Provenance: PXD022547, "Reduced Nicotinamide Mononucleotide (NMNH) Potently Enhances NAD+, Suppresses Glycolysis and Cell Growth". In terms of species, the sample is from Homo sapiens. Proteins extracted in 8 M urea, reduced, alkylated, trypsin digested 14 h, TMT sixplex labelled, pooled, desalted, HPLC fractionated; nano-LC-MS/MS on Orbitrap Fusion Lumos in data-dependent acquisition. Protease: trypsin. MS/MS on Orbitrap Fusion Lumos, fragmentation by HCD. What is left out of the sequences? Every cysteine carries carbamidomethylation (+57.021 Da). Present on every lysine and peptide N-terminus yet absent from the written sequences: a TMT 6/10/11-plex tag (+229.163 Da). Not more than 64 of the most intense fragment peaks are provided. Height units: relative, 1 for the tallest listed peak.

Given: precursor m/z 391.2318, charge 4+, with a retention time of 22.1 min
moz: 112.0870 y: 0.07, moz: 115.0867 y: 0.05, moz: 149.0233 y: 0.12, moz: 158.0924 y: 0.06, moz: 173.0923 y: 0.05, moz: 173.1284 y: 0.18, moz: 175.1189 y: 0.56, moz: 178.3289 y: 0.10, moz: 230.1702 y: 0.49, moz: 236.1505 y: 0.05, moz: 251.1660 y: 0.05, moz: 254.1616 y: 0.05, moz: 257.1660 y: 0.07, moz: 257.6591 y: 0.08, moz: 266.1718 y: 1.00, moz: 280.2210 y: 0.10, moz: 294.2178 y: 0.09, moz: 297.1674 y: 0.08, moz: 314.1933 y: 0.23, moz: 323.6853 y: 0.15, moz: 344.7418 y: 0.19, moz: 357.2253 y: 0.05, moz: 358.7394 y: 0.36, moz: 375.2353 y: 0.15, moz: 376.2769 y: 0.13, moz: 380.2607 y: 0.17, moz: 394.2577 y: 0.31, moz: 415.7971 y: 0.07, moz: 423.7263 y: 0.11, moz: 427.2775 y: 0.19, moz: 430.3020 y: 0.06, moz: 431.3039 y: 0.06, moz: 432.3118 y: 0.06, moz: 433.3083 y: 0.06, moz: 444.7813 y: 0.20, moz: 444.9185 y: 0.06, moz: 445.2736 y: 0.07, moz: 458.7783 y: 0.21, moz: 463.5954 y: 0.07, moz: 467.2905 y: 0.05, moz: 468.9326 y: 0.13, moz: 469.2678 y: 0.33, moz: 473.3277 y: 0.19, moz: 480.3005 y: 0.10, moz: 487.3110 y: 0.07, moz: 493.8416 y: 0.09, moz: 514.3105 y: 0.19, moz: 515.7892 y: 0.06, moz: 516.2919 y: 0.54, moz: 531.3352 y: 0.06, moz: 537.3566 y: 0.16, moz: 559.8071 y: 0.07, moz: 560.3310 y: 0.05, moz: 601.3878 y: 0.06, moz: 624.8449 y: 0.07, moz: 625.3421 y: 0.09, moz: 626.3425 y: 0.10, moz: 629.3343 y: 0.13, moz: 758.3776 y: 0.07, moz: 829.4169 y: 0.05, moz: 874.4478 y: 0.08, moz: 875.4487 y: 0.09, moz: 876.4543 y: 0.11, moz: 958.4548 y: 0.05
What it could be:
1. KEAEDSLRR [almost certain]
Modifications: only the fixed ones
Formula: C60[13C]8H118N18[15N]2O21
Precursor error: -0.5 ppm
Intensity explained: 57%
Cleavages seen: 7 of 8
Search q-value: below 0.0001
Organism: Homo sapiens
Fragment assignments:
112.0870: immonium R-NH3
158.0924: y1-NH3
175.1189: y1
230.1702: cleaved tag
257.1660: y4-H2O++
257.6591: y4-NH3++
266.1718: y4++
294.2178: b1++
314.1933: y2-NH3
323.6853: y5++
357.2253: int. SLR
358.7394: b2++
394.2577: b3++
423.7263: y7++
427.2775: y3-NH3
458.7783: b4++
514.3105: y4-NH3
516.2919: b5++
531.3352: y4
559.8071: b6++
629.3343: y5-NH3
758.3776: y6-NH3
829.4169: y7-NH3
958.4548: y8-NH3